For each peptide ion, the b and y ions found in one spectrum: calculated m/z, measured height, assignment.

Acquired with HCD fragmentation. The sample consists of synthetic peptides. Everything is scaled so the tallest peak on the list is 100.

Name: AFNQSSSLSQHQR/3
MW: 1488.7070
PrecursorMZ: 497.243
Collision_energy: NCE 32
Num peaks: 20
175.12 24 y1
219.11 48 b2
220.62 6 y3(2+)
303.18 31 y2
328.17 20 y5(2+)
333.16 10 b3
384.71 16 y6(2+)
428.23 25 y7(2+)
440.24 54 y3
471.74 46 y8(2+)
515.26 76 y9(2+)
568.30 30 y4
579.29 19 y10(2+)
636.31 60 y11(2+)
655.33 100 y5
709.84 5 y12(2+)
768.41 28 y6
855.44 37 y7
942.48 37 y8
1029.51 54 y9

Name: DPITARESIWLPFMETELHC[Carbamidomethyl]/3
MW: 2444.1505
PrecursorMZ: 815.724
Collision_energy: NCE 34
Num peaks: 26
179.05 48 y1
213.09 13 b2
316.11 87 y2
326.17 11 b3
427.22 6 b4
429.19 32 y3
435.72 15 b8(2+)
492.26 6 b9(2+)
558.23 16 y4
582.25 75 y9(2+)
585.30 31 b10(2+)
638.79 5 y10(2+)
641.84 18 b11(2+)
654.36 4 b6
659.28 32 y5
690.37 5 b12(2+)
783.40 5 b7
788.32 28 y6
870.43 17 b8
919.36 50 y7
983.52 100 b9
1066.43 28 y8
1163.49 95 y9
1169.59 70 b10
1276.57 6 y10
1282.68 42 b11

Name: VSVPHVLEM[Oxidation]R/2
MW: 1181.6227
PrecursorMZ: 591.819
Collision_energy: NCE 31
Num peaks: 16
175.12 4 y1
187.11 11 b2
322.15 5 y2
383.23 1 b4
400.71 24 y6(2+)
449.23 100 y7(2+)
451.20 3 y3
498.77 7 y8(2+)
520.29 2 b5
542.28 3 y9(2+)
564.28 14 y4
619.36 1 b6
663.35 23 y5
800.41 10 y6
897.46 36 y7
1083.56 1 y9

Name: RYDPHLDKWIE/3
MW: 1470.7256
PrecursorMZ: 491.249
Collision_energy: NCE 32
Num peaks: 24
148.06 7 y1
261.14 5 y2
320.17 2 b2
335.16 2 b5(2+)
345.68 1 y5(2+)
391.70 1 b6(2+)
402.22 1 y6(2+)
435.20 100 b3
447.22 1 y3
449.21 2 b7(2+)
470.75 13 y7(2+)
513.26 3 b8(2+)
519.27 13 y8(2+)
532.25 4 b4
575.32 1 y4
606.30 5 b9(2+)
662.84 1 b10(2+)
669.31 2 b5
690.35 2 y5
782.39 1 b6
803.43 5 y6
897.42 1 b7
940.49 1 y7
1025.52 1 b8

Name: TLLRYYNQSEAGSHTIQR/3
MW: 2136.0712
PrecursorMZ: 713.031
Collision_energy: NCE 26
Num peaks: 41
175.12 26 y1
215.14 17 b2
303.18 19 y2
327.69 29 y5(2+)
371.20 20 y6(2+)
399.71 31 y7(2+)
416.26 13 y3
435.23 78 y8(2+)
462.75 6 b7(2+)
484.32 11 b4
499.75 16 y9(2+)
517.31 48 y4
526.78 32 b8(2+)
543.27 26 y10(2+)
570.30 18 b9(2+)
607.30 5 y11(2+)
634.82 16 b10(2+)
654.37 40 y5
664.32 11 y12(2+)
670.34 14 b11(2+)
698.85 5 b12(2+)
741.40 26 y6
745.85 4 y13(2+)
798.42 100 y7
810.45 18 b6
810.89 24 b14(2+)
827.38 4 y14(2+)
861.42 18 b15(2+)
869.46 79 y8
905.43 4 y15(2+)
917.96 15 b16(2+)
924.49 34 b7
961.98 28 y16(2+)
981.99 19 b17(2+)
998.50 36 y9
1052.55 27 b8
1085.53 33 y10
1139.58 15 b9
1268.63 31 b10
1339.66 11 b11
1483.72 6 b13

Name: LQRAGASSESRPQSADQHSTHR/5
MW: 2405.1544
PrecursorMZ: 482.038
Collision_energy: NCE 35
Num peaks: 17
175.12 51 y1
312.18 13 y2
319.16 36 y5(2+)
383.19 25 y6(2+)
413.23 39 y3
414.22 10 b12(3+)
500.26 100 y4
502.91 35 y13(3+)
519.74 9 y9(2+)
526.31 19 b5
545.92 24 y14(3+)
574.93 60 y15(3+)
597.35 29 b6
603.95 30 y16(3+)
632.29 12 y11(2+)
637.32 37 y5
765.38 54 y6

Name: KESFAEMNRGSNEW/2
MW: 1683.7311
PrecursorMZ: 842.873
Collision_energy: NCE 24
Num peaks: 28
205.10 4 y1
258.14 12 b2
334.14 3 y2
345.18 8 b3
448.18 3 y3
492.25 10 b4
563.28 12 b5
592.24 3 y5
619.29 3 b11(2+)
676.31 14 b12(2+)
692.33 12 b6
714.30 1 y12(2+)
740.83 100 b13(2+)
748.34 5 y6
778.83 4 y13(2+)
823.37 8 b7
862.38 15 y7
937.41 2 b8
993.42 23 y8
1093.51 5 b9
1122.46 19 y9
1150.53 2 b10
1193.50 20 y10
1237.56 4 b11
1340.57 8 y11
1351.61 3 b12
1427.60 19 y12
1556.64 4 y13

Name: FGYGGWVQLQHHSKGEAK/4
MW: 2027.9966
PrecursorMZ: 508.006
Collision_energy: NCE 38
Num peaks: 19
147.11 100 y1
178.11 8 y5(3+)
205.10 45 b2
218.15 80 y2
378.70 10 y7(2+)
404.21 42 y4
447.23 36 y8(2+)
532.31 32 y5
567.80 33 y10(2+)
619.34 71 y6
628.30 10 b17(3+)
631.83 9 y11(2+)
668.28 9 b6
681.37 40 y12(2+)
756.40 70 y7
831.43 13 y15(2+)
893.46 42 y8
1021.52 10 y9
1134.60 19 y10

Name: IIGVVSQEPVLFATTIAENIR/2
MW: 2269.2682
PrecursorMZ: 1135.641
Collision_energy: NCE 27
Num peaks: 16
175.12 4 y1
227.18 5 b2
284.20 14 b3
383.27 20 b4
482.33 12 b5
602.33 13 y5
697.42 10 b7
715.41 6 y6
826.47 21 b8
917.51 6 y8
988.54 19 y9
1135.61 100 y10
1248.69 10 y11
1444.82 63 y13
1573.86 13 y14
1788.95 15 y16